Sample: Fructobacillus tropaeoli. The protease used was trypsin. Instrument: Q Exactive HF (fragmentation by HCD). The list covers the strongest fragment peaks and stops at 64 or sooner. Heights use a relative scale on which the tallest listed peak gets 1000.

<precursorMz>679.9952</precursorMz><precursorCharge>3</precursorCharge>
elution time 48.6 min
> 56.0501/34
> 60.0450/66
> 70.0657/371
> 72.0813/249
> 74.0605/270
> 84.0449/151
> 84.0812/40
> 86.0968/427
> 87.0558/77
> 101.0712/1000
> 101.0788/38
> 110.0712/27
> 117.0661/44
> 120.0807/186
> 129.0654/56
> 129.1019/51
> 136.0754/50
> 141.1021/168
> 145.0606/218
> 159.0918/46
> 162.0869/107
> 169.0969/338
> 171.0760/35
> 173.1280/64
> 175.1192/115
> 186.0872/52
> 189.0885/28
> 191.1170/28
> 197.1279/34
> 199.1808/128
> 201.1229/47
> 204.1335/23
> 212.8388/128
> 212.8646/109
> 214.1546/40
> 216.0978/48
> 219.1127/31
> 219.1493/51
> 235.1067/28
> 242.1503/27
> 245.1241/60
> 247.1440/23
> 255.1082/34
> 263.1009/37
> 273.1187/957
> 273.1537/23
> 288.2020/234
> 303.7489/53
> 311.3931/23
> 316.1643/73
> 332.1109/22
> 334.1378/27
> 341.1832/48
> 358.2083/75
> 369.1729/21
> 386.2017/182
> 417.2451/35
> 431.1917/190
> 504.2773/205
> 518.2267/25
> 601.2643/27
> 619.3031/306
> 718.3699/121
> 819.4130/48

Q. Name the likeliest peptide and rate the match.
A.
  SGQLPAFDSTNTTVDSEIR - secure, 99%

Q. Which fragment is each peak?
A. imm. Q = 101.0712; b3 = 273.1187; imm. L/I = 86.0968; imm. P = 70.0657; int(PA) = 169.0969; y5 = 619.3031; imm. T = 74.0605; imm. V = 72.0813; y2 = 288.2020; b2 = 145.0606; y4 = 504.2773; int(PAFD) = 431.1917; imm. F = 120.0807; b4 = 386.2017; int(PA-28) = 141.1021; imm. E-18 = 84.0449; y6 = 718.3699; y1 = 175.1192; imm. N = 87.0558; a4 = 358.2083; int(PAF) = 316.1643; a1 = 60.0450; int(TV-28) = 173.1280; a3 = 245.1241; int(GQ) = 186.0872; y7 = 819.4130; int(TN) = 216.0978; int(TV) = 201.1229; a2 = 117.0661; int(QL-28) = 214.1546; int(FD) = 263.1009; y3 = 417.2451; int(ST-18) = 171.0760; b3-18 = 255.1082; int(AF) = 219.1127; int(AF-28) = 191.1170; int(ST) = 189.0885; int(FD-28) = 235.1067; int(AFD) = 334.1378; int(QL) = 242.1503; int(PAFDS) = 518.2267; int(DSE) = 332.1109; b4-17 = 369.1729

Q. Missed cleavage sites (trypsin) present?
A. None were missed.